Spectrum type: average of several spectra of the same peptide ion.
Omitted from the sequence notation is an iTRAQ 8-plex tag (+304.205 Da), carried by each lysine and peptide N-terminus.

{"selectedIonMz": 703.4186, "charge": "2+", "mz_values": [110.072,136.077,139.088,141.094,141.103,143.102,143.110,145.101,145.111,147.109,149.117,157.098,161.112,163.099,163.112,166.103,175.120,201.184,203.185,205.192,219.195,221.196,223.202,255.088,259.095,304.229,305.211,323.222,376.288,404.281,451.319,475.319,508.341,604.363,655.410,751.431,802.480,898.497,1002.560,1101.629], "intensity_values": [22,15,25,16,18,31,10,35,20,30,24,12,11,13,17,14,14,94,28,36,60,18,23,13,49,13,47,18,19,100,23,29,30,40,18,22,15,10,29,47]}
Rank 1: VAEFFGK
ID confidence: high, 99%
Modified residues: only the fixed ones | Explained intensity: 34%
Marked peaks: 305.211 is tag ion, 376.288 is a1, 404.281 is b1, 451.319 is y1, 475.319 is b2, 508.341 is y2, 604.363 is b3, 655.410 is y3, 751.431 is b4, 802.480 is y4, 898.497 is b5, 1002.560 is y6

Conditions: Organism(s): Escherichia coli. Which fragmentation method? HCD.